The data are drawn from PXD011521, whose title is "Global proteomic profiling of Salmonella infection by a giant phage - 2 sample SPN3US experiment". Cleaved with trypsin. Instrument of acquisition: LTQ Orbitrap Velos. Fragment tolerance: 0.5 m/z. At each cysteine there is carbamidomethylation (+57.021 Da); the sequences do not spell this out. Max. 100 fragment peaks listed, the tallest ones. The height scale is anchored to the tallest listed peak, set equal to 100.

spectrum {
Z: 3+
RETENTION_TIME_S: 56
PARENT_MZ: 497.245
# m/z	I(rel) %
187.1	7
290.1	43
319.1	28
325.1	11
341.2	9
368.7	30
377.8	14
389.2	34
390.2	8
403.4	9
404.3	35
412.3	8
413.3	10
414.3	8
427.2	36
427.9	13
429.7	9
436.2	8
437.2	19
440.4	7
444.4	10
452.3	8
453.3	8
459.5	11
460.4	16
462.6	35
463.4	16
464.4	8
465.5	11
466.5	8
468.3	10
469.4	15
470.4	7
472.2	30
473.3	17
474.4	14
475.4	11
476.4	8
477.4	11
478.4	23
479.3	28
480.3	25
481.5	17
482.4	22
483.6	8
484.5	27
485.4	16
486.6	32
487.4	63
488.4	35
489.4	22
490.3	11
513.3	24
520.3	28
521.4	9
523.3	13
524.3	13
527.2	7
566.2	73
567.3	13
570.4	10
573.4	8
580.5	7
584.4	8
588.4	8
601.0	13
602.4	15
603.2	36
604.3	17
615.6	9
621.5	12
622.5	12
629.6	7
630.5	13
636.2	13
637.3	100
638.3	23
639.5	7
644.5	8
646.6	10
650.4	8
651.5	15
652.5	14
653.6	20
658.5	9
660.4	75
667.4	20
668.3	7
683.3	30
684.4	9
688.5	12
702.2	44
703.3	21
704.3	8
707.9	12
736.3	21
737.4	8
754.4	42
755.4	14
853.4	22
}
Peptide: GIDQVGLAVAEM(ox)DR (prob. 0.99)
Cleavages seen: 10 of 13
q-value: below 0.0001
Fragment assignments: y2 = 290.1, y3 = 437.2, y4 = 566.2, y5 = 637.3, y6 = 736.3, y7++ = 404.3, y11++ = 603.2, y12++ = 660.4, b5 = 513.3, b7 = 683.3, b8 = 754.4, b8++ = 377.8, b9 = 853.4, b9++ = 427.2, b10++ = 462.6, b11++ = 527.2, b12++ = 601.0, b13++ = 658.5, b8-H2O++ or y6++ = 368.7, y4 13C = 567.3, y5 13C = 638.3, b7 13C = 684.4, b8 13C = 755.4